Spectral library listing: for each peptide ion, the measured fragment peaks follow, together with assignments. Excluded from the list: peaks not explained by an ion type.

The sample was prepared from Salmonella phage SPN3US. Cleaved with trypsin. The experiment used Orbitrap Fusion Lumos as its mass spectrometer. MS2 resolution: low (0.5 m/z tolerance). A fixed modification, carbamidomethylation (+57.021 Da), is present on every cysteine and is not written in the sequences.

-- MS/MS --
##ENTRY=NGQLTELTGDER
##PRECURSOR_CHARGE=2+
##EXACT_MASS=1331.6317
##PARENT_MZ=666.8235
# ProductMz;Relative intensity;Ion
157.1;7;y1-H2O
172.0;11;b2
175.2;17;y1
282.3;13;b3-H2O
283.2;32;b3-NH3
300.1;63;b3
304.2;57;y2
396.3;6;b4-NH3
413.2;17;b4
476.2;21;y4
496.3;7;b5-H2O
497.2;9;b5-NH3
577.3;36;y5
625.3;8;b6-H2O
658.0;16;precursor-H2O^2
690.4;40;y6
819.4;38;y7
920.4;100;y8
921.3;10;y8 M+1
1015.5;6;y9-H2O
1033.5;56;y9
1034.3;11;y9 M+1
P(correct): 0.99